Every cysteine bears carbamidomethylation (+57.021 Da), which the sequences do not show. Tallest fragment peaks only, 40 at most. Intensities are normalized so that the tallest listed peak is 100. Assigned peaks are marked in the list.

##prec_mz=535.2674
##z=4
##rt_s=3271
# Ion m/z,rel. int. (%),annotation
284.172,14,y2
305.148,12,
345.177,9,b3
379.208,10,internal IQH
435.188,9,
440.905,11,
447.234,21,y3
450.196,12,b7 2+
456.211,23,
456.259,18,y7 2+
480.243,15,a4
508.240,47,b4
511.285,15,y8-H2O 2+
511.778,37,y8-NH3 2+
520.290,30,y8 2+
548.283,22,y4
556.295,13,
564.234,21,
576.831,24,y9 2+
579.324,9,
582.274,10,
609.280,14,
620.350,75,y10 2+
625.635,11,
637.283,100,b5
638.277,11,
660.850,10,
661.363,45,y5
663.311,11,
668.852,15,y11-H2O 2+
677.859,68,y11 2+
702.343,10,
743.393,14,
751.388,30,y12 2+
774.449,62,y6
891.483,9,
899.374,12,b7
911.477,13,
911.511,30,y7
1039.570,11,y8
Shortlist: {"TKDYEFDSIQHLITYHK": 0.99}
Calculated monoisotopic mass: 2137.0480 Da
Mass error: -3.5 ppm
Observed mass: 2137.040 Da
Residues the ladder does not order: T1-D3, H16-K17

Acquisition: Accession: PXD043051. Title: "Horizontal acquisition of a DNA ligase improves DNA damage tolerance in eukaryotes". Source species: Adineta vaga. Recorded for this sample: material: whole animal soluble protein extract. The proteins had been digested by trypsin. Analysis was carried out on timsTOF Pro.